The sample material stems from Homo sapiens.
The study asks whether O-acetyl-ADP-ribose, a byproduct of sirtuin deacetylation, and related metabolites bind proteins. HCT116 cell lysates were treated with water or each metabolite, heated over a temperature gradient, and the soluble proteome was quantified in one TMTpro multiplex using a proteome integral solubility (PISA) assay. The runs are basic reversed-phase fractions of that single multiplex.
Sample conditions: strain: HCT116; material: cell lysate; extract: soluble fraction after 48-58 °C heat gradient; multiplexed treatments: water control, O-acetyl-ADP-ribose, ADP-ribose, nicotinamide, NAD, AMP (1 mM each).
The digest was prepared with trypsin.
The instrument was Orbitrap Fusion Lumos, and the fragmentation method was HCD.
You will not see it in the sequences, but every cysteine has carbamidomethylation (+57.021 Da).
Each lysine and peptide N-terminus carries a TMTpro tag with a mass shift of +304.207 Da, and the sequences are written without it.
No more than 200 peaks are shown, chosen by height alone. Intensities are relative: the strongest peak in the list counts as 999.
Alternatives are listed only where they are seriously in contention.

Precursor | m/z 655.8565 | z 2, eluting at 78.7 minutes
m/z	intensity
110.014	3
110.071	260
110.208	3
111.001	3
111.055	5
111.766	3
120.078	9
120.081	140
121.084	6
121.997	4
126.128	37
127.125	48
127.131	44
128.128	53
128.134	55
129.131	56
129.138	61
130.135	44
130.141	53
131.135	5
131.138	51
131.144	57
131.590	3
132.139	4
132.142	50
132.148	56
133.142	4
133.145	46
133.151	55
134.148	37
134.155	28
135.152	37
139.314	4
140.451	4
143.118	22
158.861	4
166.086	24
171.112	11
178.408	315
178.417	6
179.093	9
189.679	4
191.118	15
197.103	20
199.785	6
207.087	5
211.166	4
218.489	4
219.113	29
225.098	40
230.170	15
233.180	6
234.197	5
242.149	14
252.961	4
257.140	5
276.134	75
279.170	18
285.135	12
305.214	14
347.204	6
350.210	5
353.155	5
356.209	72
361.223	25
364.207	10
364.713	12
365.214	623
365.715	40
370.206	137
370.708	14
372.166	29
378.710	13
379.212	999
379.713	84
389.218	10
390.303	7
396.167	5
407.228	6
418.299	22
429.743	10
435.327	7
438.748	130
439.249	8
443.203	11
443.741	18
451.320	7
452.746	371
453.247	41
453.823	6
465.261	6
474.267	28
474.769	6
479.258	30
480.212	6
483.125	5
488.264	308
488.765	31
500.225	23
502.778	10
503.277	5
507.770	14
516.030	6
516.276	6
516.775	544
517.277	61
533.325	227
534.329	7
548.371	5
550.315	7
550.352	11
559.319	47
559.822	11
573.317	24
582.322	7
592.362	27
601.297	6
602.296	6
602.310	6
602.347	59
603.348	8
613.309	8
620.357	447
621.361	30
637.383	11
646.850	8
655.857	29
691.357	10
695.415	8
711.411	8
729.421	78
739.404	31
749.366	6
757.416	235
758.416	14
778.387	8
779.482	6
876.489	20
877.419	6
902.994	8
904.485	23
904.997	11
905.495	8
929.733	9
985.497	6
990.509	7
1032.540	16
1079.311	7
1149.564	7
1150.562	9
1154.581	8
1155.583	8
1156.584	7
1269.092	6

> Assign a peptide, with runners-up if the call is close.
LDSHFAGLF
Estimated confidence: 99%

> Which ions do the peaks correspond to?
- immonium H, 110.071
- immonium F, 120.081
- immonium F iso1, 121.084
- reporter, 126.128
- reporter, 127.125
- reporter, 127.131
- reporter, 128.128
- reporter, 128.134
- reporter, 129.131
- reporter, 129.138
- reporter, 130.135
- reporter, 130.141
- reporter, 131.135
- reporter, 131.138
- reporter, 131.144
- reporter, 132.139
- reporter, 132.142
- reporter, 132.148
- reporter, 133.142
- reporter, 133.145
- reporter, 133.151
- reporter, 134.148
- reporter, 134.155
- reporter, 135.152
- int. GL-CO, 143.118
- y1, 166.086
- int. GL, 171.112
- int. FA-CO, 191.118
- int. SH-CO, 197.103
- int. SH-H2O, 207.087
- int. FA, 219.113
- int. SH, 225.098
- int. AGL, 242.149
- int. HF-CO, 257.140
- int. FAG, 276.134
- y2, 279.170
- int. HF, 285.135
- cleaved tag, 305.214
- b4-H2O++, 370.206
- b4-H2O++ iso1, 370.708
- int. SHF, 372.166
- b4++, 379.212
- b4++ iso1, 379.713
- y4-H2O, 389.218
- a1, 390.303
- y4, 407.228
- b1, 418.299
- int. SHFA, 443.203
- b5-H2O++, 443.741
- b5++, 452.746
- b5++ iso1, 453.247
- b6-H2O++, 479.258
- b6++, 488.264
- b6++ iso1, 488.765
- b7-H2O++, 507.770
- b7++, 516.775
- b7++ iso1, 517.277
- b2, 533.325
- b2 iso1, 534.329
- b8++, 573.317
- a3, 592.362
- b3-H2O, 602.347
- b3-H2O iso1, 603.348
- b3, 620.357
- b3 iso1, 621.361
- precursor-H2O++, 646.850
- precursor++, 655.857
- y6, 691.357
- a4, 729.421
- b4-H2O, 739.404
- b4, 757.416
- b4 iso1, 758.416
- y7, 778.387
- a5, 876.489
- b5, 904.485
- b5 iso1, 905.495
- b7, 1032.540

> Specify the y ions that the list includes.
y1, y2, y4, y6 and y7.

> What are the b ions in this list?
b1, b2, b3, b4, b5, b6, b7 and b8.

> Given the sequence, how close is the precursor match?
The deviation from the calculated m/z of 655.8568 is -0.5 ppm.